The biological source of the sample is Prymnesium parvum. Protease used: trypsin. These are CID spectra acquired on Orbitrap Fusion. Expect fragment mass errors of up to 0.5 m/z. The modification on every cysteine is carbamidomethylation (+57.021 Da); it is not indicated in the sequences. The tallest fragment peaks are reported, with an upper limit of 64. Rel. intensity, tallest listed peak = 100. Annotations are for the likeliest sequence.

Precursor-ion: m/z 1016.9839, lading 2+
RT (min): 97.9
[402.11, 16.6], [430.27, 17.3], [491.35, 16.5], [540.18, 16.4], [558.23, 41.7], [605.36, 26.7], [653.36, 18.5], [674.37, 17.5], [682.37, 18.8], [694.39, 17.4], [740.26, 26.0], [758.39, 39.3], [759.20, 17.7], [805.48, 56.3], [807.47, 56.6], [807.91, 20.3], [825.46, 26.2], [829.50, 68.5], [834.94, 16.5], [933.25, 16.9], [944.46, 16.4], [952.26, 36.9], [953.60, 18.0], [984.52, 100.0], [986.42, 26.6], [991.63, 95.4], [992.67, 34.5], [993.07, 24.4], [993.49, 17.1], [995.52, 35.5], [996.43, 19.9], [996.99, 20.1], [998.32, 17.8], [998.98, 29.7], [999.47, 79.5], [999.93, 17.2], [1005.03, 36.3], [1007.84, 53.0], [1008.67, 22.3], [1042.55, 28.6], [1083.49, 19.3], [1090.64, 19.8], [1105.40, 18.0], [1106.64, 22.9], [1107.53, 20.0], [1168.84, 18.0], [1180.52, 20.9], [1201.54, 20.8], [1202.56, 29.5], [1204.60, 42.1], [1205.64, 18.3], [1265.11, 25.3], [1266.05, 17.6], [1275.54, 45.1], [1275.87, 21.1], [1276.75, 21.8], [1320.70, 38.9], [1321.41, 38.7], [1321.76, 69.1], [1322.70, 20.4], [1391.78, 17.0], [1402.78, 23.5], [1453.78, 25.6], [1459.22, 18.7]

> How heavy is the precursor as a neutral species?
2031.953 Da. Working: subtract the proton mass 1.00728 from the m/z, then multiply by 2.

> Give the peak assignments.
491.35 y5; 605.36 y6; 805.48 y8; 991.63 y9; 1090.64 y10; 1204.60 y11; 1275.54 y12; 807.47 y15^2; 758.39 b7; 829.50 b8; 1042.55 b10; 402.11 b4-H2O; 1007.84 p-H2O^2; 759.20 b7 iso1; 992.67 y9 iso1; 1205.64 y11 iso1

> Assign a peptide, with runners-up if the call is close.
{"GCSDPQLANVWSLNGSLSK": "very strong, 99%"}

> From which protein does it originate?
Uncharacterized protein (AB1Y20_000745, A0AB34K9J8), residues 102 to 120.